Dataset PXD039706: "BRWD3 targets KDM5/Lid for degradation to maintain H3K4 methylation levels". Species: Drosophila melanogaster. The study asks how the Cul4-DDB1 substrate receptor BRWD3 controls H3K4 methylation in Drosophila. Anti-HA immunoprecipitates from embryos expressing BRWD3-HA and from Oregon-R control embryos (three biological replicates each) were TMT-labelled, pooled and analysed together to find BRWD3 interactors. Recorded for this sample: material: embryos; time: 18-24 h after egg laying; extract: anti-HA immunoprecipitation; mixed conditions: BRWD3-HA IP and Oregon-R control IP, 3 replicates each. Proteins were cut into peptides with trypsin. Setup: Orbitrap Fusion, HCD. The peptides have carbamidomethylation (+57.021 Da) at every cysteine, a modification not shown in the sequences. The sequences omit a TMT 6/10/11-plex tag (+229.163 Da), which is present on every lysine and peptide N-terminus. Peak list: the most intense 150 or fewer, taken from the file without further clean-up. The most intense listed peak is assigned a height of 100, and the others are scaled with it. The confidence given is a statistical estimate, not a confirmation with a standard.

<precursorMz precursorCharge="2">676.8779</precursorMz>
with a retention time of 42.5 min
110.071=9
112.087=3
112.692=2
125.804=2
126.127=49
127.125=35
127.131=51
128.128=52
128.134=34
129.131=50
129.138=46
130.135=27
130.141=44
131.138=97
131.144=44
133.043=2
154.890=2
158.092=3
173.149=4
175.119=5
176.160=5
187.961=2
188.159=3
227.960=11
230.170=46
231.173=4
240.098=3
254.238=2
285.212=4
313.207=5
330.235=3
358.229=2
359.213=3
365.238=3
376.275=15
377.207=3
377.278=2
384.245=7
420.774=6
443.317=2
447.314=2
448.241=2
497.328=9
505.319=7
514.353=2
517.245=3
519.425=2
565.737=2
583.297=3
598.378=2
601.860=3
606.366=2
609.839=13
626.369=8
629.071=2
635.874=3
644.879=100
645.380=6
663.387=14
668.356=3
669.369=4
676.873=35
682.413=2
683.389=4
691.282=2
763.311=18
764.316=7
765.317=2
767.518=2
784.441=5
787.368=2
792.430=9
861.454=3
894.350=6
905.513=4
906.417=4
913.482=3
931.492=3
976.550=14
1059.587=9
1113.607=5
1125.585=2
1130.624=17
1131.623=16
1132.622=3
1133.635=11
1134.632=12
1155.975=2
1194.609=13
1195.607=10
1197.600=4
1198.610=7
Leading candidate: M(ox)ALEGTEK (confidence 90%)
PTMs: oxidation on M1; Explained intensity: 74%; Bond coverage: 7 of 7; Protein: SD10334p (unc-45, Q960B1); Residues: 681-688; Taxon: Drosophila melanogaster; Observed mass: 1351.741 Da; Residues whose order the peaks leave open: none
Explained peaks:
126.127 tag reporter
127.125 tag reporter
127.131 tag reporter
128.128 tag reporter
128.134 tag reporter
129.131 tag reporter
129.138 tag reporter
130.135 tag reporter
130.141 tag reporter
131.138 tag reporter
131.144 tag reporter
230.170 cleaved tag
231.173 cleaved tag iso1
376.275 y1
377.207 b1
377.278 y1 iso1
384.245 b2-64
448.241 b2
497.328 b3-64
505.319 y2
606.366 y3
626.369 b4-64
644.879 precursor-64^2
645.380 y4-18
663.387 y4
676.873 precursor^2
683.389 b5-64
784.441 b6-64
792.430 y5
905.513 y6
913.482 b7-64
976.550 y7